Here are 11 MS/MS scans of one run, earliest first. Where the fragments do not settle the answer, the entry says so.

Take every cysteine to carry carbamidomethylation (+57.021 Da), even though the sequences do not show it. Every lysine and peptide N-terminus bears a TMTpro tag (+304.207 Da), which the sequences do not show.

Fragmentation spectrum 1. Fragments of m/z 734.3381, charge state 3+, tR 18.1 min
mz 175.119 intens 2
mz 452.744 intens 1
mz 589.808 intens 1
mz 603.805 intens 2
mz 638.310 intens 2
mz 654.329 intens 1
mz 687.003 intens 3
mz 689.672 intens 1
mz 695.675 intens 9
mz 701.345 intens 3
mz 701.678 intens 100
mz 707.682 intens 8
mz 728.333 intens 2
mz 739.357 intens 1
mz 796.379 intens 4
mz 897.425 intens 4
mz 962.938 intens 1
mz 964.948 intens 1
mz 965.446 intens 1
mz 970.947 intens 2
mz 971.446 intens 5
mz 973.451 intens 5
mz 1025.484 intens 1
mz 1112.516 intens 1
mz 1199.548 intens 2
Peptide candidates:
* S[+79.9663]RTGSESSQTGTSTTSSR 0.45
* SRTGS[+79.9663]ESSQTGTSTTSSR 0.30
* SRT[+79.9663]GSESSQTGTSTTSSR 0.15
Fragment annotation for the first candidate: 175.119 [y1+]; 638.310 [y6+]; 739.357 [y7+]; 796.379 [y8+]; 897.425 [y9+]; 1025.484 [y10+]; 1112.516 [y11+]; 1199.548 [y12+]; 452.744 [b6-H3PO4++]; 603.805 [b9-H3PO4++]; 654.329 [b10-H3PO4++]; 701.678 [precursor-H3PO4+++]; 728.333 [precursor-H2O+++]

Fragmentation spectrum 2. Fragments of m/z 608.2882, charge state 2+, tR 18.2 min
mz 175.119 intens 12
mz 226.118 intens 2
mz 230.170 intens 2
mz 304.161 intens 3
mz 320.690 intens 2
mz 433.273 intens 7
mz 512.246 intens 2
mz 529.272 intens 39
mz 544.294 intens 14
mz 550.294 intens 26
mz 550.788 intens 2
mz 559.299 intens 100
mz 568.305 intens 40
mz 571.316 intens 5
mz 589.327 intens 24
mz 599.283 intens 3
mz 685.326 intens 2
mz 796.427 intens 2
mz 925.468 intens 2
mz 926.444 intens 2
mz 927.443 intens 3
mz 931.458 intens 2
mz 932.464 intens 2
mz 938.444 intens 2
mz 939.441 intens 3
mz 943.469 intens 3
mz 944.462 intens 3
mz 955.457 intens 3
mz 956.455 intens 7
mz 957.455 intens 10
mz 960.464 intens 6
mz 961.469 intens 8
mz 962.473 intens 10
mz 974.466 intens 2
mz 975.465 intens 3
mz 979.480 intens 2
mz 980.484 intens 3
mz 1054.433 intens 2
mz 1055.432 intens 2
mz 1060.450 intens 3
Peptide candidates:
* QSS[+79.9663]PQER 0.75
* QS[+79.9663]SPQER 0.25
Fragment annotation for the first candidate: 175.119 [y1+]; 304.161 [y2+]; 529.272 [y4+]; 433.273 [b1+]; 512.246 [y4-NH3+]; 685.326 [y6-H3PO4+]; 589.327 [b3-H3PO4+]; 943.469 [b6-H3PO4+]; 559.299 [precursor-H3PO4++]; 599.283 [precursor-H2O++]; 226.118 [PQ internal]

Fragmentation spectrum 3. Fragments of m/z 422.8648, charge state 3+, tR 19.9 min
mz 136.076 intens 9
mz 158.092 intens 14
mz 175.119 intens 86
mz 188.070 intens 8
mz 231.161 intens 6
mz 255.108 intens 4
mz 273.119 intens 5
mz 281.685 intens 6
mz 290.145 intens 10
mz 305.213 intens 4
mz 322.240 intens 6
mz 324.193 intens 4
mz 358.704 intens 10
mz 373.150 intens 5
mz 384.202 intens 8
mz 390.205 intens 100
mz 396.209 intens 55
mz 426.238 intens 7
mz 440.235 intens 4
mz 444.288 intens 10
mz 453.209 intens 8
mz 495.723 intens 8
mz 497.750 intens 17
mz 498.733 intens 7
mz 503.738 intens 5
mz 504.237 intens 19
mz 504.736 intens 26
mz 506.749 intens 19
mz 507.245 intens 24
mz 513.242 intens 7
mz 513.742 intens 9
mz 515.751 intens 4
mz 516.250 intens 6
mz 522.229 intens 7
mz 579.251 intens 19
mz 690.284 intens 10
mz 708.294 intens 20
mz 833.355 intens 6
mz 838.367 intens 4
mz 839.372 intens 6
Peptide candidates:
* REGS[+79.9663]YDR 0.95
Fragment annotation: 175.119 [y1+]; 290.145 [y2+]; 453.209 [y3+]; 231.161 [b1++]; 324.193 [b3++]; 158.092 [y1-NH3+]; 273.119 [y2-NH3+]; 522.229 [y4-H3PO4+]; 579.251 [y5-H3PO4+]; 708.294 [y6-H3PO4+]; 358.704 [b4-H3PO4++]; 440.235 [b5-H3PO4++]; 497.750 [b6-H3PO4++]; 390.205 [precursor-H3PO4+++]; 136.076 [Y immonium]; 305.213 [intact tag]

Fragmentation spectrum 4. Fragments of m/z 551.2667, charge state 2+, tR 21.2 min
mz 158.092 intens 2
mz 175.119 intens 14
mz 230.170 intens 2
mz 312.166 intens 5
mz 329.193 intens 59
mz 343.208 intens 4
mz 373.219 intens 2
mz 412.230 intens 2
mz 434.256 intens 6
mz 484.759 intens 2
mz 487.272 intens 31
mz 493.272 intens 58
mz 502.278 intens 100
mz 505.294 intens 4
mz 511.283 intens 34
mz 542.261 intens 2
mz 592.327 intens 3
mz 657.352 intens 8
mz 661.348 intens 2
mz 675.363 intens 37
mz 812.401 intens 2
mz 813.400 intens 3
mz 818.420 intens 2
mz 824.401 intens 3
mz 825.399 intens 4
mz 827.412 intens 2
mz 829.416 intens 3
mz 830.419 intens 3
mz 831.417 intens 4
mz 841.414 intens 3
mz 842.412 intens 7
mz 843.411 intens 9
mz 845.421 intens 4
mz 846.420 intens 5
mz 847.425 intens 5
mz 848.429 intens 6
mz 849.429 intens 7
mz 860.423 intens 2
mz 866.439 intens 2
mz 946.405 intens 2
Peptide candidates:
* EAST[+79.9663]PGR 0.98
Fragment annotation: 175.119 [y1+]; 329.193 [y3+]; 434.256 [b1+]; 505.294 [b2+]; 592.327 [b3+]; 158.092 [y1-NH3+]; 312.166 [y3-NH3+]; 412.230 [y4-H3PO4+]; 675.363 [b4-H3PO4+]; 502.278 [precursor-H3PO4++]; 542.261 [precursor-H2O++]

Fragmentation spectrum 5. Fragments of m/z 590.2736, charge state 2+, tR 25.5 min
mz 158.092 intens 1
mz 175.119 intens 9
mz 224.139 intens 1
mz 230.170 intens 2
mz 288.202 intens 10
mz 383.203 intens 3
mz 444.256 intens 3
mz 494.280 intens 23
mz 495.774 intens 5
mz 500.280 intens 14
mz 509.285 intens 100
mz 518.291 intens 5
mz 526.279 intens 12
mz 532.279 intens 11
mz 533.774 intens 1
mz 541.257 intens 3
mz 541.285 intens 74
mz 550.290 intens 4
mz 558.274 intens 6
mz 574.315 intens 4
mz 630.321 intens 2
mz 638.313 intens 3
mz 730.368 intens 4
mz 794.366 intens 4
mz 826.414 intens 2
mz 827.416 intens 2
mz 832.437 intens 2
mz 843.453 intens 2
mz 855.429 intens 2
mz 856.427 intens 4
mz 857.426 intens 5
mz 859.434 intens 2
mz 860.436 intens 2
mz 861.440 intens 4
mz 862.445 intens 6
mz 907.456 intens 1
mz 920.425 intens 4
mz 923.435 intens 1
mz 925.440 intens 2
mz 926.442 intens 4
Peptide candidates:
* M[+15.9949]GESS[+79.9663]LR 0.65
* M[+15.9949]GES[+79.9663]SLR 0.35
Fragment annotation for the first candidate: 175.119 [y1+]; 288.202 [y2+]; 638.313 [b3+]; 158.092 [y1-NH3+]; 444.256 [y4-H3PO4+]; 630.321 [y6-H3PO4+]; 574.315 [b3-CH4SO+]; 794.366 [b5-H3PO4+]; 907.456 [b6-H3PO4+]; 541.285 [precursor-H3PO4++]; 558.274 [precursor-CH4SO++]

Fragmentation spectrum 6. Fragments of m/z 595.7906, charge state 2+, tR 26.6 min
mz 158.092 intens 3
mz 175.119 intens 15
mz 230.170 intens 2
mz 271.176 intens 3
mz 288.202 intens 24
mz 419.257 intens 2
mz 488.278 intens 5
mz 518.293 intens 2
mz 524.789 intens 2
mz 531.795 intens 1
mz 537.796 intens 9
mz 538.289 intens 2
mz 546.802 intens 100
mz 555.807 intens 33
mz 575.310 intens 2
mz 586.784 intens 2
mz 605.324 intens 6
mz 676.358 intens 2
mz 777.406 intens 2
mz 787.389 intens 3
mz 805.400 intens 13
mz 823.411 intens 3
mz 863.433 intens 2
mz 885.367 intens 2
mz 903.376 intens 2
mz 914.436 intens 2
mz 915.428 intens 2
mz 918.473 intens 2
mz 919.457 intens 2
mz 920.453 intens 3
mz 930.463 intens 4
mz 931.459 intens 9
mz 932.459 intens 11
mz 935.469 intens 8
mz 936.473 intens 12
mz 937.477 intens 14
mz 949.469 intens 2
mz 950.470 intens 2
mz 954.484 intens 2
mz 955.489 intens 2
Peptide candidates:
* NS[+79.9663]STEIR 0.99
Fragment annotation: 175.119 [y1+]; 288.202 [y2+]; 518.293 [y4+]; 605.324 [y5+]; 419.257 [b1+]; 903.376 [b5+]; 158.092 [y1-NH3+]; 271.176 [y2-NH3+]; 488.278 [b2-H3PO4+]; 575.310 [b3-H3PO4+]; 676.358 [b4-H3PO4+]; 805.400 [b5-H3PO4+]; 885.367 [b5-H2O+]; 546.802 [precursor-H3PO4++]; 586.784 [precursor-H2O++]

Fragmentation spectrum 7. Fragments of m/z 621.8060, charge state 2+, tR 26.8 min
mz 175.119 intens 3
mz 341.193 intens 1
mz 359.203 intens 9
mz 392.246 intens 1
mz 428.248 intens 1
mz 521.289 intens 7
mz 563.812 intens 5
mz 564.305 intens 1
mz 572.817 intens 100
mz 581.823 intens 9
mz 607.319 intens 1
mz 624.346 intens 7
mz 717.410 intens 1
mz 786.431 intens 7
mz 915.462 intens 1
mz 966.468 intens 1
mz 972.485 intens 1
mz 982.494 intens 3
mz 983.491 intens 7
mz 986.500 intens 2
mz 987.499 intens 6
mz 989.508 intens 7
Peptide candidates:
* SEPVS[+79.9663]PSR 0.99
Fragment annotation: 175.119 [y1+]; 359.203 [y3+]; 392.246 [b1+]; 521.289 [b2+]; 717.410 [b4+]; 341.193 [y3-H2O+]; 624.346 [y6-H3PO4+]; 786.431 [b5-H3PO4+]; 572.817 [precursor-H3PO4++]

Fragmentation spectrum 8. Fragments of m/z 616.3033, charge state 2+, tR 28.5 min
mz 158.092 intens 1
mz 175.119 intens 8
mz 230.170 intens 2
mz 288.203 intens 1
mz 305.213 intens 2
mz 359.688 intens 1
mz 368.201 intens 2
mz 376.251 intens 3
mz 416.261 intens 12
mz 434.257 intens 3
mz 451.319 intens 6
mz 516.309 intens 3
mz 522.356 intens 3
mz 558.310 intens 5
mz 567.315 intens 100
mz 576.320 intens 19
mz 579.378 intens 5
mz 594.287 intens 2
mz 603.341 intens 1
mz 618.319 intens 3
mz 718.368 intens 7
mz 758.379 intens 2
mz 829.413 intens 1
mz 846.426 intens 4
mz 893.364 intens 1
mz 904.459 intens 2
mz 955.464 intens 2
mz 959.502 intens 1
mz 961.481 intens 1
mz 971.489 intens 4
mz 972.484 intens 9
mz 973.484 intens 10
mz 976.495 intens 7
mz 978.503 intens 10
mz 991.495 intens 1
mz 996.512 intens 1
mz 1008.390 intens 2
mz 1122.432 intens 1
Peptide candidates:
* AAS[+79.9663]SDQLR 0.95
Fragment annotation: 175.119 [y1+]; 288.203 [y2+]; 416.261 [y3+]; 618.319 [y5+]; 376.251 [b1+]; 158.092 [y1-NH3+]; 758.379 [y7-H3PO4+]; 516.309 [b3-H3PO4+]; 603.341 [b4-H3PO4+]; 718.368 [b5-H3PO4+]; 846.426 [b6-H3PO4+]; 959.502 [b7-H3PO4+]; 567.315 [precursor-H3PO4++]; 305.213 [intact tag]

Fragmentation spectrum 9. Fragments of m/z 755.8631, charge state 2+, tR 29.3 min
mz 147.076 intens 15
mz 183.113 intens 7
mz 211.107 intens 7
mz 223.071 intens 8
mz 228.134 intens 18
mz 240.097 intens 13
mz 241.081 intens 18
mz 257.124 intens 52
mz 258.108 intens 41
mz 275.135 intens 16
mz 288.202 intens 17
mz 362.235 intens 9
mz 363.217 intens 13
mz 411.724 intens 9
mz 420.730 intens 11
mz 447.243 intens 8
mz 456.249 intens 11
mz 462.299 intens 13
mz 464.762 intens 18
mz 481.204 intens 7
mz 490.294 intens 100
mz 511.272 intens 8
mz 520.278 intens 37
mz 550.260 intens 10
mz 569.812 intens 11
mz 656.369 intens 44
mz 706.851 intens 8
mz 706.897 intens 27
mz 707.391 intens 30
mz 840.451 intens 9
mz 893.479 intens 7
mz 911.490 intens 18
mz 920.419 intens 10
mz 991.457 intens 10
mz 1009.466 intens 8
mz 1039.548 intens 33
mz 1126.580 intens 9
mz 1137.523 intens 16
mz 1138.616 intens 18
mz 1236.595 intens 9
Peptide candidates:
* GQPS[+79.9663]PSAQVQQ 0.99
Fragment annotation: 147.076 [y1+]; 275.135 [y2+]; 362.235 [b1+]; 490.294 [b2+]; 1009.466 [b7+]; 1137.523 [b8+]; 1236.595 [b9+]; 257.124 [y2-H2O+]; 258.108 [y2-NH3+]; 656.369 [b4-H3PO4+]; 840.451 [b6-H3PO4+]; 920.419 [b6-H2O+]; 911.490 [b7-H3PO4+]; 991.457 [b7-H2O+]; 1039.548 [b8-H3PO4+]; 1138.616 [b9-H3PO4+]; 462.299 [a2+]; 228.134 [QV internal]

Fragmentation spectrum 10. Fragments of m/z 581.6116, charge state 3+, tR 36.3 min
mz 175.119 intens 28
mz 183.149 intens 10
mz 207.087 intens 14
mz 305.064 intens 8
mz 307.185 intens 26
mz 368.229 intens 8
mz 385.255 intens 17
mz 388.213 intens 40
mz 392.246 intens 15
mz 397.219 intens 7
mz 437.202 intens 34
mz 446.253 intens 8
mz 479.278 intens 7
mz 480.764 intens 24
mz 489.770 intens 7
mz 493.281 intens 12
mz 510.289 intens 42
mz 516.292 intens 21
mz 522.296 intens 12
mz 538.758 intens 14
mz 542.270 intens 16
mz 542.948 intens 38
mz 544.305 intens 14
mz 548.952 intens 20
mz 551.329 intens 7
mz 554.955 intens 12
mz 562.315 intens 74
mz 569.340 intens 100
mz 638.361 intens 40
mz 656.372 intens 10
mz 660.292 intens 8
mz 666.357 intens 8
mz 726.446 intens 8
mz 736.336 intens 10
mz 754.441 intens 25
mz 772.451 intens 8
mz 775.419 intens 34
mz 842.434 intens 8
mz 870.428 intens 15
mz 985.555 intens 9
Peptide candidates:
* SST[+79.9663]PLHS[+79.9663]PSPIR 0.98
Fragment annotation: 175.119 [y1+]; 385.255 [y3+]; 569.340 [y5+]; 736.336 [y6+]; 437.202 [y7++]; 542.270 [y9++]; 392.246 [b1+]; 479.278 [b2+]; 660.292 [b3+]; 870.428 [b5+]; 368.229 [y3-NH3+]; 551.329 [y5-H2O+]; 638.361 [y6-H3PO4+]; 775.419 [y7-H3PO4+]; 388.213 [y7-H3PO4++]; 985.555 [y9-H3PO4+]; 493.281 [y9-H3PO4++]; 562.315 [b3-H3PO4+]; 772.451 [b5-H3PO4+]; 538.758 [b7-H3PO4++]; 842.434 [a5+]; 548.952 [precursor-H3PO4+++]; 305.064 [HS[+79.9663] internal]

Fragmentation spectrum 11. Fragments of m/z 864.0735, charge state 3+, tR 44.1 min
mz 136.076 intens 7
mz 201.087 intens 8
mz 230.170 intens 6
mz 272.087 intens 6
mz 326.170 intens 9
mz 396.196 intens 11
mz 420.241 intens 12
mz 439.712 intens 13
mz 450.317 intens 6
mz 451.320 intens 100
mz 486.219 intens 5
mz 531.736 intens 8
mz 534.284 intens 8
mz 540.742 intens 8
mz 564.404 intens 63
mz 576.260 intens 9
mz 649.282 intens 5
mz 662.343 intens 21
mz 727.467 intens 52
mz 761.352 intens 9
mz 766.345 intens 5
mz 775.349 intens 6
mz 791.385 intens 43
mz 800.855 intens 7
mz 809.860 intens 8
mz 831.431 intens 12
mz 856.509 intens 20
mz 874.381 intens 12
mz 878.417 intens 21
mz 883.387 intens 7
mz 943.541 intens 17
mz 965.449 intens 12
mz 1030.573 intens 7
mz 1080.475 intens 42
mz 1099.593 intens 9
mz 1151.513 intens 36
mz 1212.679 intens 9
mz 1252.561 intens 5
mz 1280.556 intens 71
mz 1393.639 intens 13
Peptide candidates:
* DNQESSDAELS[+79.9663]SSEYIK 0.90
* DNQESSDAELSS[+79.9663]SEYIK 0.10
Fragment annotation for the first candidate: 451.320 [y1+]; 564.404 [y2+]; 727.467 [y3+]; 856.509 [y4+]; 943.541 [y5+]; 1030.573 [y6+]; 420.241 [b1+]; 534.284 [b2+]; 662.343 [b3+]; 791.385 [b4+]; 878.417 [b5+]; 965.449 [b6+]; 1080.475 [b7+]; 1151.513 [b8+]; 1280.556 [b9+]; 1393.639 [b10+]; 1099.593 [y7-H3PO4+]; 1212.679 [y8-H3PO4+]; 1252.561 [a9+]; 201.087 [AE internal]; 136.076 [Y immonium]

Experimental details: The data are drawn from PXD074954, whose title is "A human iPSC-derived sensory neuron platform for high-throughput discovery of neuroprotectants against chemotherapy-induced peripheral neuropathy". The analysed material came from Homo sapiens. Sample conditions: run type: fraction series; extract: Fe-NTA phosphopeptide enrichment; fraction: 7. Proteins were subjected to digestion with trypsin. Acquisition: HCD on Orbitrap Ascend.